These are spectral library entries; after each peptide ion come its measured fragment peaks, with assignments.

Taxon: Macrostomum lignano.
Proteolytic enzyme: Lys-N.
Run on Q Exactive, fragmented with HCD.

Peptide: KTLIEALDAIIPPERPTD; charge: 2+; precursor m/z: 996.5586
101.108 3 a1
104.107 4
110.072 5
120.081 11
129.103 23
130.065 3
136.076 11
159.092 12
178.054 5
184.074 4
197.129 3 internal-TL-H2O
197.165 9
199.181 3 internal-LI-CO
212.140 4 b2-H2O
213.124 4 b2-NH3
215.139 7 internal-TL
227.176 3 internal-LI
230.150 4 b2
243.134 3 internal-IE
258.109 4
299.208 5
314.171 4 internal-IEA
328.223 3 internal-TLI
343.234 6 b3
412.292 3
417.144 4
427.255 5 internal-LIEA
428.323 8 a4
435.155 3
438.306 3 b4-H2O
454.266 3
456.318 8 b4
472.241 4
480.256 6 internal-PPER
488.248 6 y4
561.200 3
585.364 5 b5
613.321 4
638.391 3 b6-H2O
656.400 8 b6
696.368 9
714.341 7 y6
726.406 4
769.484 8 b7
793.383 4 y7-H2O
794.372 8 y7-NH3
798.409 5
811.396 100 y7
884.510 9 b8
903.525 7
924.480 23 y8
955.547 10 b9
1037.564 13 y9
1065.570 3
1068.632 16 b10
1108.601 21 y10
1181.715 15 b11
1223.629 19 y11
1336.711 11 y12
1407.749 13 y13
1518.770 3 y14-H2O
1519.780 3 y14-NH3
1536.794 11 y14
1649.879 5 y15
How sure: confident

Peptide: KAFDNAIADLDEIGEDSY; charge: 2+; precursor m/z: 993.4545
102.056 33 immonium E
110.072 12
120.081 37 immonium F
129.103 75
136.076 56 immonium Y
159.077 28 internal-AD-CO
159.092 13
165.055 13
171.113 16 internal-IG
175.072 27 internal-DS-CO
178.054 15
182.082 100 y1
187.072 79 internal-AD
187.108 22
200.140 12 b2
201.123 13 internal-DL-CO
203.067 91 internal-DS
209.561 20
215.140 12
223.108 17
226.119 14
229.119 25 internal-DL
229.155 27
245.077 63 internal-DE
251.103 13 y2-H2O
269.114 94 y2
284.088 15 internal-GED-H2O
300.156 26 internal-IAD
301.115 13 internal-DNA
302.099 60 internal-GED
314.099 16
320.125 16
344.146 20 internal-DLD
358.159 32 internal-LDE
366.130 43 y3-H2O
371.120 29
384.141 30 y3
389.131 79 internal-GEDS
397.172 14
415.183 58 internal-ADLD
431.159 14
448.184 20 internal-AFDN
462.235 22 b4
473.188 23 internal-DLDE
502.220 12
519.220 16
534.184 12
544.226 34
552.195 45 y5-H2O
559.250 12 b5-NH3
570.206 18 y5
630.288 18 b6-NH3
647.316 39 b6
657.310 17
683.289 23 y6
732.404 16 a7
743.373 19 b7-NH3
760.400 76 b7
831.439 40 b8
946.465 52 b9
1059.550 28 b10
1174.574 41 b11
1303.618 61 b12
1416.703 26 b13
How sure: confident